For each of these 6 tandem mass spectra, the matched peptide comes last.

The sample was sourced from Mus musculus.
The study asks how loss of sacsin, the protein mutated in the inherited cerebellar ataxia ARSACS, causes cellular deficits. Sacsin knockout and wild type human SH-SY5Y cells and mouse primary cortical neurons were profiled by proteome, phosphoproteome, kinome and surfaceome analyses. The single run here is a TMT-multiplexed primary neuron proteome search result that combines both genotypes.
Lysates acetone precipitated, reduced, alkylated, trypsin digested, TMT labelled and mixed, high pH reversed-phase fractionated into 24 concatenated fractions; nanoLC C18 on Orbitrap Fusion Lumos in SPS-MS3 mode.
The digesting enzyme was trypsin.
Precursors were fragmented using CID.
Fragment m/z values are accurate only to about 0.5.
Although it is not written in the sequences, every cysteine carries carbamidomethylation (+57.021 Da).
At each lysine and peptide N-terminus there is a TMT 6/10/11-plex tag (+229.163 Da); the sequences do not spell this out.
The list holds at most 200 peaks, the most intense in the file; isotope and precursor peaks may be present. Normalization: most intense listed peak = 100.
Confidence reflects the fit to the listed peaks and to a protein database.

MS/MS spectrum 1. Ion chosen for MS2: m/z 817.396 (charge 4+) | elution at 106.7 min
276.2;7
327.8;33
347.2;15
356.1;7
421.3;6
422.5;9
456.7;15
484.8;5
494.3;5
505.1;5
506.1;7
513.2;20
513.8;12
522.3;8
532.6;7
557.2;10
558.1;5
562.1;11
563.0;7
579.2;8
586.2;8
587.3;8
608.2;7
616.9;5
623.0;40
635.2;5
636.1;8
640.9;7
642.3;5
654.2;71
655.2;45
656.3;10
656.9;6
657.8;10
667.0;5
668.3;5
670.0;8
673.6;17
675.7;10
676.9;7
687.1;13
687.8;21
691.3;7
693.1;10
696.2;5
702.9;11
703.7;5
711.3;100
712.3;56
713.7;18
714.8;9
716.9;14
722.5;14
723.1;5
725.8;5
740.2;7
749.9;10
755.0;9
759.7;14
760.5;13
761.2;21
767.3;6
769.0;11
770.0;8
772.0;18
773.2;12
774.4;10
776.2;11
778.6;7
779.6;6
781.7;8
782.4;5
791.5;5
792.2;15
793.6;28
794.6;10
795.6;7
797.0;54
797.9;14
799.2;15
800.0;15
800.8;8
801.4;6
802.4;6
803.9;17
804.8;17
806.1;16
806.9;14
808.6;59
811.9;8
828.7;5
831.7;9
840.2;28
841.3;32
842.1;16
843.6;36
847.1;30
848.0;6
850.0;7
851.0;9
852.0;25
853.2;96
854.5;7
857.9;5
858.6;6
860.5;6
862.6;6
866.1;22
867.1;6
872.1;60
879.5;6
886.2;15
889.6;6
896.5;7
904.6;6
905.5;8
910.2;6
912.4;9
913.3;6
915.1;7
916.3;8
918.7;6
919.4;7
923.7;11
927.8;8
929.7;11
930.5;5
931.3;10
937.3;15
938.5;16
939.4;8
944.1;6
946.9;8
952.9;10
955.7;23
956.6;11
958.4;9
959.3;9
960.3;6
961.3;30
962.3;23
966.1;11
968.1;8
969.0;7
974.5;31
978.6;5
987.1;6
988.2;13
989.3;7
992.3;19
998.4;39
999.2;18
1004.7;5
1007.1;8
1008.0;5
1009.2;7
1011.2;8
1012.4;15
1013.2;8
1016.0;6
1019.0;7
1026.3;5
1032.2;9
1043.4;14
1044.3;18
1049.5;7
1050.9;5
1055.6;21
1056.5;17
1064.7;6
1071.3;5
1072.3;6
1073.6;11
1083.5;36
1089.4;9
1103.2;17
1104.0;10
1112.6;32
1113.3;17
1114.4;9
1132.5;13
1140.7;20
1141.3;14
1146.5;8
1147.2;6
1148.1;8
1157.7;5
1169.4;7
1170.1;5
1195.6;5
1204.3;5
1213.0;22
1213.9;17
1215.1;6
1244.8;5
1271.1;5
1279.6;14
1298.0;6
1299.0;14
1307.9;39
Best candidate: ELNWASINSFCEQLNEDFEGPPLATR (firm)
Monoisotopic mass: 3265.5553 Da
Cleavages seen: 13 of 25
Protein's organism: Mus musculus
Precursor neutral mass: 3265.555 Da
Stretches of unproven order: E1-N3, W4-I7, S9-F10, C11-L14, N15-E16, P22-L23, T25-R26
Annotated peaks:
- y2, 276.2
- y6^2+, 327.8
- y3, 347.2
- y5, 557.2
- b3, 586.2
- y6, 654.2
- y7, 711.3
- y7 isotope, 712.3
- y8, 840.2
- b6-H2O, 912.4
- y16^2+, 938.5
- b14^2+, 961.3
- b7, 1043.4
- y18^2+, 1055.6
- b16^2+, 1083.5
- y19^2+, 1112.6
- b17^2+, 1140.7

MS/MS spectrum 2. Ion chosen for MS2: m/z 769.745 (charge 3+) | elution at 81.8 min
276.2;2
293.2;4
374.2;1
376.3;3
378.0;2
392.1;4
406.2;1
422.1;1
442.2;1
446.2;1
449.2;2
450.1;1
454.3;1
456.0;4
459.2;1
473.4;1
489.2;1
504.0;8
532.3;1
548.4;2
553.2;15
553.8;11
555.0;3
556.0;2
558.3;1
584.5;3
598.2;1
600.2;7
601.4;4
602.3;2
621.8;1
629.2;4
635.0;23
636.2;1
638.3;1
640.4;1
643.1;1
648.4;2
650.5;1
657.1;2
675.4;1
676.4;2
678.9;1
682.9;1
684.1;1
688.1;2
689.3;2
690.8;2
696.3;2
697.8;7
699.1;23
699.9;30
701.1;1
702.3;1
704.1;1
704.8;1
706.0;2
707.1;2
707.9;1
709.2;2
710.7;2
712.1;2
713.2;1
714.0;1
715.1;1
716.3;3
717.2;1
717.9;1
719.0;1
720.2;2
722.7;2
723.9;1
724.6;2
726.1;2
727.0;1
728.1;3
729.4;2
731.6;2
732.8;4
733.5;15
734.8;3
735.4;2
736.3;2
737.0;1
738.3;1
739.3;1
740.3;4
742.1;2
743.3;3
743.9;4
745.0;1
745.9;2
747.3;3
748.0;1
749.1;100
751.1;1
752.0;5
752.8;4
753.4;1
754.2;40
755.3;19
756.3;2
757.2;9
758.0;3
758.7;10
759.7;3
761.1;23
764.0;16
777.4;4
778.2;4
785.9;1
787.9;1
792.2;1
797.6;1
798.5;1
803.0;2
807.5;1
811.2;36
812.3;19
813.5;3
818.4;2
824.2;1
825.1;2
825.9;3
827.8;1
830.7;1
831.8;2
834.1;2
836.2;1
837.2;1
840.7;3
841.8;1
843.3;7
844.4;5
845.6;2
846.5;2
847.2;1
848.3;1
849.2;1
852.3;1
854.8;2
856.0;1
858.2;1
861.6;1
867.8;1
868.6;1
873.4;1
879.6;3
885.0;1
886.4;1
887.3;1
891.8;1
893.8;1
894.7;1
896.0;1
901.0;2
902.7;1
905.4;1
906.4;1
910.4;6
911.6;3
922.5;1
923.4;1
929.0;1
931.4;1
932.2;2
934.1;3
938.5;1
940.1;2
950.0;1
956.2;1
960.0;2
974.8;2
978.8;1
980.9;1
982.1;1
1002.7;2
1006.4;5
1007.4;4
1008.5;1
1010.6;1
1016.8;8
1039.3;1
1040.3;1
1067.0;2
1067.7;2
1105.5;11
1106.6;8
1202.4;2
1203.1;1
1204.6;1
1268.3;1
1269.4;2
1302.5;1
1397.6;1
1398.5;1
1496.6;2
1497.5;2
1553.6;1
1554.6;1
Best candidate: AGSLADVYVYEVGPGPGGITR (firm)
Monoisotopic mass: 2306.2110 Da
Cleavages seen: 10 of 20
Protein's organism: Mus musculus
Precursor neutral mass: 2306.213 Da
Stretches of unproven order: A1-A5, D6-V7, P16-R21
Annotated peaks:
- b9^2+, 553.2
- y6, 600.2
- b5, 629.2
- b10^2+, 635.0
- b11^2+, 699.9
- a6, 716.3
- y14^2+, 732.8
- b12^2+, 749.1
- y8, 754.2
- y8 isotope, 755.3
- precursor-H2O^3+, 764.0
- b13^2+, 777.4
- y9, 811.2
- y9 isotope, 812.3
- b14^2+, 825.9
- b7, 843.3
- y10, 910.4
- b8, 1006.4
- b9, 1105.5
- b9 isotope, 1106.6
- b12, 1496.6
- b12 isotope, 1497.5

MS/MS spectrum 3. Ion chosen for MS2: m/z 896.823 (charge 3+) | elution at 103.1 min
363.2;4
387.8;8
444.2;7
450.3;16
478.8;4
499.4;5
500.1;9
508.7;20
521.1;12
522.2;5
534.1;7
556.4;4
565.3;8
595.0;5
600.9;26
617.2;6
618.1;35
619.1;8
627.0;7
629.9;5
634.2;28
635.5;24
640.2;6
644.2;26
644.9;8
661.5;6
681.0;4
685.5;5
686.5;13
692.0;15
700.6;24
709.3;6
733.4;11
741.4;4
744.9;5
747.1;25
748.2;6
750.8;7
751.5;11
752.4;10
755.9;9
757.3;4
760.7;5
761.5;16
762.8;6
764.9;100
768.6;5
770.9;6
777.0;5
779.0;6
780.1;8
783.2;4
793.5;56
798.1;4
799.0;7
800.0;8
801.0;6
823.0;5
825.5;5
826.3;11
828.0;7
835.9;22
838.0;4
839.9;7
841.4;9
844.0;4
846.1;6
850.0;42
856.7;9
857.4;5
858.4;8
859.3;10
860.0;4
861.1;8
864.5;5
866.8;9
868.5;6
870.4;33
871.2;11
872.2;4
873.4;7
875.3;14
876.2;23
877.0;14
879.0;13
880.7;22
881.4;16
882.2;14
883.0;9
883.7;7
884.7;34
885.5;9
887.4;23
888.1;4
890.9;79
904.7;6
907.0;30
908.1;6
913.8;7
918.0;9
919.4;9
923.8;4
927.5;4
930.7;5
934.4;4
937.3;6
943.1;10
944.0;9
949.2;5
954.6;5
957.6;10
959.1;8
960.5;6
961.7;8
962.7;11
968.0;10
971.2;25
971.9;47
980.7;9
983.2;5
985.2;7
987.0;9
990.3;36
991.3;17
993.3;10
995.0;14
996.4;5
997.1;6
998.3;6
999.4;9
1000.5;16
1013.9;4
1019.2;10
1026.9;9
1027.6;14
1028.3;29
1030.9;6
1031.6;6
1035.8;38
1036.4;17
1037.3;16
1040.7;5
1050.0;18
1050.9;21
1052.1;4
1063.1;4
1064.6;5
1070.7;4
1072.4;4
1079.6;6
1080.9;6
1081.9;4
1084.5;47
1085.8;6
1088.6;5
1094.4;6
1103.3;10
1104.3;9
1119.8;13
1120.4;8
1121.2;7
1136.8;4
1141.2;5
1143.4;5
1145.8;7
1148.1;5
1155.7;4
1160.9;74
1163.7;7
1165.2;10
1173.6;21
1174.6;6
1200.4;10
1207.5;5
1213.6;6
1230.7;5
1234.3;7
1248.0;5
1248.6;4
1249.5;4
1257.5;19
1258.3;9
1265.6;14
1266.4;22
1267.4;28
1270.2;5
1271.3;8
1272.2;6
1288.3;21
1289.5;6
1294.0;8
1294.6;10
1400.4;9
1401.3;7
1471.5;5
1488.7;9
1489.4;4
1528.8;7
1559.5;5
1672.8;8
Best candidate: LCDRLELASLQGLNEILASSTR (firm)
Monoisotopic mass: 2687.4479 Da
Cleavages seen: 17 of 21
Protein's organism: Mus musculus
Precursor neutral mass: 2687.447 Da
Stretches of unproven order: C2-D3, L7-A8, S19-T21
Annotated peaks:
- b4^2+, 387.8
- b6^2+, 508.7
- y5, 521.1
- y5 isotope, 522.2
- b8^2+, 600.9
- b3, 618.1
- b3 isotope, 619.1
- y6, 634.2
- b9^2+, 644.2
- y7, 747.1
- y7 isotope, 748.2
- b11^2+, 764.9
- b12^2+, 793.5
- b13^2+, 850.0
- y8-NH3 or a5, 859.3
- y8, 876.2
- b5, 887.4
- precursor-H2O^3+, 890.9
- b14^2+, 907.0
- b15^2+, 971.9
- y9, 990.3
- y9 isotope, 991.3
- b6-NH3, 999.4
- y19^2+, 1035.8
- b17^2+, 1084.5
- y10, 1103.3
- b18^2+, 1119.8
- y21^2+, 1173.6
- b8, 1200.4
- b21^2+, 1257.5
- y12, 1288.3
- y12 isotope, 1289.5
- y14, 1488.7
- b11, 1528.8
- y16, 1672.8

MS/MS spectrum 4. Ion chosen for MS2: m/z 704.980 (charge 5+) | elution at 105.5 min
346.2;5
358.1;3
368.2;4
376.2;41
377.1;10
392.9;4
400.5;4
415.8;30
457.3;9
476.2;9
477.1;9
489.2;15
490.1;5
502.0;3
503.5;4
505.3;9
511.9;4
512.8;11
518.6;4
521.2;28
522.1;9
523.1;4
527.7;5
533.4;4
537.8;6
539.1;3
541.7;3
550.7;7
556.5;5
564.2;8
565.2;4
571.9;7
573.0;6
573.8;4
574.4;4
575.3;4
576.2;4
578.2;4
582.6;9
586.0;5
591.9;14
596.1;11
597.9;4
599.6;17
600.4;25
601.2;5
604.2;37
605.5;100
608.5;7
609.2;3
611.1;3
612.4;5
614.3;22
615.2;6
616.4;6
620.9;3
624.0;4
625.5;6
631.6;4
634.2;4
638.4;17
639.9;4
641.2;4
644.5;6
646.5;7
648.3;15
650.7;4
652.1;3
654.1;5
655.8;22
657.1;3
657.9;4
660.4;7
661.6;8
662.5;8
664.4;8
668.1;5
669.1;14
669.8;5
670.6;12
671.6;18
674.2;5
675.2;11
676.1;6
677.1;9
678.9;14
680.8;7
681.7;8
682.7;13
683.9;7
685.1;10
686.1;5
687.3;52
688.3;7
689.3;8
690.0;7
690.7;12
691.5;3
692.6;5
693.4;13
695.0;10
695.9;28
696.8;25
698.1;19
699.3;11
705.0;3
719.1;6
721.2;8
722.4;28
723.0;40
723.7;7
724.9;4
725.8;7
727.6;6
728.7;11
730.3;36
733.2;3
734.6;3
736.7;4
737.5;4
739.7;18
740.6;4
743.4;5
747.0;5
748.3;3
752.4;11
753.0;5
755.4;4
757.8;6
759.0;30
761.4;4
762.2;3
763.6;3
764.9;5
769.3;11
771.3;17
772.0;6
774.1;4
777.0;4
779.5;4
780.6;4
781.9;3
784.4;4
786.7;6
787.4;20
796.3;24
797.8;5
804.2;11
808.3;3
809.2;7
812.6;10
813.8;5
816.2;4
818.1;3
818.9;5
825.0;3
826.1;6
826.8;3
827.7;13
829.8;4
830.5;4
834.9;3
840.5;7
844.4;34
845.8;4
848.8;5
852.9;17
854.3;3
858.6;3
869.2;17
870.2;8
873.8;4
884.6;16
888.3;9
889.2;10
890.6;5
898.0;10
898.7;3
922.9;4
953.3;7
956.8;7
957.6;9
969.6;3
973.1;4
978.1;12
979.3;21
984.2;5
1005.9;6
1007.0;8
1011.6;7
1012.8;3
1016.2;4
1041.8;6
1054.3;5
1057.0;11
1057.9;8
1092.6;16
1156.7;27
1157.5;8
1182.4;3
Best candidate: APSAEVEMTAYVILAHVTAQPAPNPEDLK (firm)
Monoisotopic mass: 3519.8689 Da
Cleavages seen: 9 of 28
Protein's organism: Bos taurus
Precursor neutral mass: 3519.864 Da
Stretches of unproven order: A1-V6, E7-L14, A15-T18, P21-N24, P25-E26
Annotated peaks:
- y1, 376.2
- y1 isotope, 377.1
- y5^2+, 415.8
- a3 or b7^2+, 457.3
- y2, 489.2
- y2 isotope, 490.1
- y3, 604.2
- y9^2+, 605.5
- b6, 784.4
- y5, 830.5
- b14^2+, 852.9
- b18^2+, 1057.0
- b19^2+, 1092.6
- b20^2+, 1156.7

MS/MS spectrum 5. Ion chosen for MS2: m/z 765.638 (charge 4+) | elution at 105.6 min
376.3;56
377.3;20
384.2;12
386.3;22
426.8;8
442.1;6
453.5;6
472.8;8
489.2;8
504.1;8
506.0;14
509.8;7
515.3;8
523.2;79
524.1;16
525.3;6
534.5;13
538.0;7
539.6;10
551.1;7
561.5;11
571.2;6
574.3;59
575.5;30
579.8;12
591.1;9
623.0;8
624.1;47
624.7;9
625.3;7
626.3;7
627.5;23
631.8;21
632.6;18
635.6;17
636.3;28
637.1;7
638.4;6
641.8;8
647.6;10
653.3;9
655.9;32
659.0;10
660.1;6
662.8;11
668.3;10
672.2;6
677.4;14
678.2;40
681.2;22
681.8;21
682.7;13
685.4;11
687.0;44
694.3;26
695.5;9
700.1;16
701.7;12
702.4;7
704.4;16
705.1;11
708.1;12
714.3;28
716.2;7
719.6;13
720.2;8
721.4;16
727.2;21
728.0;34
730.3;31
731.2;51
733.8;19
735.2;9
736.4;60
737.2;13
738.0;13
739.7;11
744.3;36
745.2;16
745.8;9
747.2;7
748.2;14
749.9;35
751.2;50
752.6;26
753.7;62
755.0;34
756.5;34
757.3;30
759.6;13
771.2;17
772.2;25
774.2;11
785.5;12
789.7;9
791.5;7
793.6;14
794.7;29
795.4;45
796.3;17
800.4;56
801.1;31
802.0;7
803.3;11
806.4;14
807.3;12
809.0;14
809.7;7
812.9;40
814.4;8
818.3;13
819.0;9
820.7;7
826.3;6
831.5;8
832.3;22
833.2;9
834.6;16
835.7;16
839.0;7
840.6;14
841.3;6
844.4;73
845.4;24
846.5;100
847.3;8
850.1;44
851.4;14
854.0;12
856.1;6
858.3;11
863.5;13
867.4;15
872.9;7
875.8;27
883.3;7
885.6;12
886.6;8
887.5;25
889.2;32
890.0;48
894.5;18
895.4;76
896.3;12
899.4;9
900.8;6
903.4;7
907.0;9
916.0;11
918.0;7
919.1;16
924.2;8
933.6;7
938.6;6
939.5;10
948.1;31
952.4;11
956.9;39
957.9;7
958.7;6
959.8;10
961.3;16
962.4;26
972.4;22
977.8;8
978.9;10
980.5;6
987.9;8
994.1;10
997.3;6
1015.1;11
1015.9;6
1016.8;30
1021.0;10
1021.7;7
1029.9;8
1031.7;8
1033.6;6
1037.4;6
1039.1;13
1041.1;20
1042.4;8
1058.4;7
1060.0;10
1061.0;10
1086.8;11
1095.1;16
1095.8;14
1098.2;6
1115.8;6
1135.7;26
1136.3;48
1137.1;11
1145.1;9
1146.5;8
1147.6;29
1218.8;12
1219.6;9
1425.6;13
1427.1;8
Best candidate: LIDNFEGEYDYVTNEGTVFTFK (firm)
Monoisotopic mass: 3058.5217 Da
Cleavages seen: 13 of 21
Protein's organism: Mus musculus
Precursor neutral mass: 3058.523 Da
Stretches of unproven order: L1-D3, G7-E8, Y9-D10, T13-E15, G16-V18
Annotated peaks:
- y1, 376.3
- y1 isotope, 377.3
- y2, 523.2
- y2 isotope, 524.1
- b3, 571.2
- y3, 624.1
- b4, 685.4
- y10^2+, 687.0
- y11^2+, 736.4
- y4, 771.2
- b5, 832.3
- b5 isotope, 833.2
- b12^2+, 844.4
- y14^2+, 956.9
- b6, 961.3
- b15^2+, 1016.8
- b18^2+, 1145.1
- b8, 1147.6
- b10, 1425.6

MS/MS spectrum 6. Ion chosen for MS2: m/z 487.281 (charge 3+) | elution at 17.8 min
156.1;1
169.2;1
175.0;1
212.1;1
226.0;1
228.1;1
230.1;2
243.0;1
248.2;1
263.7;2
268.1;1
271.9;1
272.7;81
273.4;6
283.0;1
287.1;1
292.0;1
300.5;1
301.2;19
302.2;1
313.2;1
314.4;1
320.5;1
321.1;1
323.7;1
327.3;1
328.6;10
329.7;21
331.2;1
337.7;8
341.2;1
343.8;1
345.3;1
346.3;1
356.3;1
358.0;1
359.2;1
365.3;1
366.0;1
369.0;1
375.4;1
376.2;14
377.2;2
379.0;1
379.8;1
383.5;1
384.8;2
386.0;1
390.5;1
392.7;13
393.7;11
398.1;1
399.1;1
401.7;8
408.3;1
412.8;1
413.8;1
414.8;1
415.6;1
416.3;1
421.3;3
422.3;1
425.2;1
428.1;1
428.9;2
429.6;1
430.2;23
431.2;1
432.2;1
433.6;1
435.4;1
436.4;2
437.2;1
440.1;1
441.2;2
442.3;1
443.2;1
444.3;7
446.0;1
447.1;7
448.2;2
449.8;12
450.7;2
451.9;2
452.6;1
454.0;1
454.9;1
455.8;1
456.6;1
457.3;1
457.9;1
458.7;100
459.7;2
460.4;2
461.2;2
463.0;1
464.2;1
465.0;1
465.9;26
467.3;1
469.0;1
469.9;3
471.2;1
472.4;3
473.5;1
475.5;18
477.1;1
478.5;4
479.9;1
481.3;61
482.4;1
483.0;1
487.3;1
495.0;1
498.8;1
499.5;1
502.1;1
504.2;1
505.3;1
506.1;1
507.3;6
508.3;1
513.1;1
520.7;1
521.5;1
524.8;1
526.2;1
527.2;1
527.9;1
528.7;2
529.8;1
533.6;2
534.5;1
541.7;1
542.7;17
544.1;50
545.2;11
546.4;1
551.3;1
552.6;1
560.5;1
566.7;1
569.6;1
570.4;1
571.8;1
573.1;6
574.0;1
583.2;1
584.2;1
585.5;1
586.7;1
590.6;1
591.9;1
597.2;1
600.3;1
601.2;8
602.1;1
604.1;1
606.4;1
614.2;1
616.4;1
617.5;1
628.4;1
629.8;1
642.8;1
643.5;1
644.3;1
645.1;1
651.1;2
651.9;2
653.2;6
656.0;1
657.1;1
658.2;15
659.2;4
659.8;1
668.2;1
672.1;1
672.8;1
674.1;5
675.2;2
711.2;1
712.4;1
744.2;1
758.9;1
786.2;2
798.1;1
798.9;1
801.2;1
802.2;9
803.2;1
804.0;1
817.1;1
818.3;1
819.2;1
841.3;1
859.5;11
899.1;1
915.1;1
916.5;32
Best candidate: GSQATQGGPAK (firm)
Monoisotopic mass: 1458.8196 Da
Cleavages seen: 7 of 10
Protein's organism: Mus musculus
Precursor neutral mass: 1458.821 Da
Stretches of unproven order: G1-A4
Annotated peaks:
- y3^2+, 272.7
- y4^2+, 301.2
- b5-H2O^2+, 328.6
- y5^2+, 329.7
- b5^2+, 337.7
- y1, 376.2
- y1 isotope, 377.2
- b6-H2O^2+, 392.7
- b6^2+, 401.7
- b7-H2O^2+, 421.3
- b7^2+, 430.2
- y7^2+, 444.3
- y2, 447.1
- y2 isotope, 448.2
- b8-H2O^2+, 449.8
- b8^2+, 458.7
- precursor-H2O^3+, 481.3
- b9^2+, 507.3
- b10^2+, 542.7
- y3, 544.1
- y3 isotope, 545.2
- b4, 573.1
- b4 isotope, 574.0
- y4, 601.2
- y4 isotope, 602.1
- y5, 658.2
- y5 isotope, 659.2
- b5, 674.1
- b5 isotope, 675.2
- b6, 802.2
- b6 isotope, 803.2
- b7, 859.5
- b8, 916.5